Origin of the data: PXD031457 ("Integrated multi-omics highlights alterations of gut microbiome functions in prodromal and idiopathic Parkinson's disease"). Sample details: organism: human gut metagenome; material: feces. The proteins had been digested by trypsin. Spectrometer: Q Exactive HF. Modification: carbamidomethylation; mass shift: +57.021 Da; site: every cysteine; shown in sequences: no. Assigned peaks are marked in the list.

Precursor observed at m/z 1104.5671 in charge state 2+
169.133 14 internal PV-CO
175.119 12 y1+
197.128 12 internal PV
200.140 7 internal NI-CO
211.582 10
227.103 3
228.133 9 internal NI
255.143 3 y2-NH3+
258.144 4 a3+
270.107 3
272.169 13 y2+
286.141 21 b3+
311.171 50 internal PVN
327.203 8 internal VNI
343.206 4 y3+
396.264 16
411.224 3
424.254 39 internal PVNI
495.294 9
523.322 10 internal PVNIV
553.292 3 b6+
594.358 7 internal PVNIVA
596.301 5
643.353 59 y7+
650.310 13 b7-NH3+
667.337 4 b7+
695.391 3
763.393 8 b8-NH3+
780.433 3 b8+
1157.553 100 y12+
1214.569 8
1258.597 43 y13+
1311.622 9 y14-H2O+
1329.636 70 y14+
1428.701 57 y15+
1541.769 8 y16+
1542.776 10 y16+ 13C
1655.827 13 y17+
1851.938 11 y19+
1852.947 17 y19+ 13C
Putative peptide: GDIAPVNIVATPNSTDGAATAPR
Match confidence: 99%
Molecular formula: C93H154N28O34 | Monoisotopic mass: 2207.1182 Da | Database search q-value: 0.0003 | Neutral mass: 2207.120 Da | Order not fixed by the main ion series: G1-I3, P5-V6, P12-D16, G17-T20